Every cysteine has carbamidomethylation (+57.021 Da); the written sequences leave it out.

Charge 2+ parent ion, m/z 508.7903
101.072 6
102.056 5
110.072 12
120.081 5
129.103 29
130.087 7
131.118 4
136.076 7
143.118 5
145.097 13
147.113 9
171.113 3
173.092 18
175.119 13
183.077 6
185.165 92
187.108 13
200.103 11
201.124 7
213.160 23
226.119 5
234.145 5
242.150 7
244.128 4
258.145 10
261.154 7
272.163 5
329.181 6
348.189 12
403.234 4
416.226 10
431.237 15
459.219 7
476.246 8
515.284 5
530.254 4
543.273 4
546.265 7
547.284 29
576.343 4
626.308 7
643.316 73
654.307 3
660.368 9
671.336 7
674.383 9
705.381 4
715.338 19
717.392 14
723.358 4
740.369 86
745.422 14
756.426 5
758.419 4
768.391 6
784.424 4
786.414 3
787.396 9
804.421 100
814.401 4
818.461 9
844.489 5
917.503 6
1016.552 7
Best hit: TAVATAVAAGGK (confidence 0.90)
Modified residues: none | Molecular formula: C43H77N13O15 | Theoretical neutral mass: 1015.5662 Da | Share of listed intensity explained: 18% | Bond coverage: 7 of 11 | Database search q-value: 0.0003 | From protein: Uncharacterized protein (Tb08.29O4.460, Q57VM8) | Position in protein: 523-534
Fragment assignments:
129.103  y1-18
130.087  y1-17
145.097  a2
147.113  y1
173.092  b2
187.108  y2-17
244.128  y3-17
261.154  y3
272.163  b3
329.181  y8-17^2
403.234  y5
515.284  b6
674.383  y8
745.422  y9
756.426  b9
844.489  y10

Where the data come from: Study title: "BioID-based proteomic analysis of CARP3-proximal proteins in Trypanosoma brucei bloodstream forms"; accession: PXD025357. The sample was prepared from Trypanosoma brucei. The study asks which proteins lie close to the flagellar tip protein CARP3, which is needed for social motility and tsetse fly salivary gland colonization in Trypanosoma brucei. Conditions of this sample: material: cells; time: bloodstream form. Proteins were subjected to digestion with trypsin. Analysis was carried out on Q Exactive. Fragment m/z values are singly charged equivalents where a charge could be assigned, and as recorded otherwise.